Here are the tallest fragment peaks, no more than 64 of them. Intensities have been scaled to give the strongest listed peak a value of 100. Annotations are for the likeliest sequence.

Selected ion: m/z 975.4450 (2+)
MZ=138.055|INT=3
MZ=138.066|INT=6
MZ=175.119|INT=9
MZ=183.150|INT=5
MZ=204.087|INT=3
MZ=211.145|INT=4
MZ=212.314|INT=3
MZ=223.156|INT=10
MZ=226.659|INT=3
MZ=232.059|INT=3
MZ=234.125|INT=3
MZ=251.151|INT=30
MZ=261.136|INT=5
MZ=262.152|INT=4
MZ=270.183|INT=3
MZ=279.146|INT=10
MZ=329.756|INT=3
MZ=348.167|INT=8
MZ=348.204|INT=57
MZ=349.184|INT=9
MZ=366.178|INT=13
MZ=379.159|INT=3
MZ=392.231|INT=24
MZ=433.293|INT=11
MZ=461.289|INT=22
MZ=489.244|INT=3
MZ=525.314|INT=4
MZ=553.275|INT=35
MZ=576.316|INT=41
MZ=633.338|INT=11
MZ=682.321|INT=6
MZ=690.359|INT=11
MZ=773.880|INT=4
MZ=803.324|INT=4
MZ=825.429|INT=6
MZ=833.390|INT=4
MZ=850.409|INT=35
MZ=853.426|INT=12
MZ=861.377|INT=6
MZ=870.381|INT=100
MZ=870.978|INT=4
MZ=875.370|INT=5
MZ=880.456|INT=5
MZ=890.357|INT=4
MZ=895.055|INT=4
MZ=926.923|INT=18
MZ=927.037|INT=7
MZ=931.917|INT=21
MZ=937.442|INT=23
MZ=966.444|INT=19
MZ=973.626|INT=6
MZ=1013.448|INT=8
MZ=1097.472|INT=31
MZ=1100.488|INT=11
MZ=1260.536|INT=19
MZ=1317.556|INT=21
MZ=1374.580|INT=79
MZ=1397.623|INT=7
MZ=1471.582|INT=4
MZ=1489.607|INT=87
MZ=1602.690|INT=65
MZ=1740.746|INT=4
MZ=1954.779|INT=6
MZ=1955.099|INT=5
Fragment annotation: 175.119 -> y1 | 262.152 -> y2 | 349.184 -> y3 | 553.275 -> y5 | 682.321 -> y6 | 850.409 -> y8 | 937.442 -> y9 | 1097.472 -> y10 | 1260.536 -> y11 | 1317.556 -> y12 | 1374.580 -> y13 | 1489.607 -> y14 | 1602.690 -> y15 | 870.381 -> y16^2+ | 926.923 -> y17^2+ | 211.145 -> b2 | 348.204 -> b3 | 461.289 -> b4 | 576.316 -> b5 | 633.338 -> b6 | 690.359 -> b7 | 853.426 -> b8 | 1013.448 -> b9 | 1100.488 -> b10 | 1397.623 -> b13 | 833.390 -> y8-NH3 | 861.377 -> y16-H2O^2+ | 183.150 -> a2 | 433.293 -> a4 | 825.429 -> a8 | 966.444 -> precursor-H2O^2+ | 223.156 -> internal-LH-CO | 251.151 -> internal-LH | 366.178 -> internal-HLD
Peptide: PLHLDGGYC[+57.0215]SPAEGFSSR (confidence 0.99)
Mods: carbamidomethylation on C9
Chemical formula: C84H124N24O28S
Monoisotopic mass: 1948.8738 Da
Precursor error: +0.9 ppm
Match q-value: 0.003
Source protein: Histone-lysine N-methyltransferase SETD5 (SETD5, Q9C0A6)
Protein positions: 1011-1028
Neutral mass: 1948.875 Da
Residues whose order the peaks leave open: P11-A12, G14-F15

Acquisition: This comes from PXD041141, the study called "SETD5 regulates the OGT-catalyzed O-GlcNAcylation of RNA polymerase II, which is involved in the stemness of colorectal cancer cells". The origin of the sample is Homo sapiens. Conditions of this sample: strain: HEK293T; material: cells, anti-FLAG immunoprecipitate (SETD5 gel band); genotype: Flag-SETD5 and OGT overexpression; treatment: Thiamet-G (OGA inhibitor); extract: anti-FLAG immunoprecipitation, in-gel tryptic digest. Proteins were proteolysed with trypsin. Acquired on Orbitrap Fusion Lumos with HCD.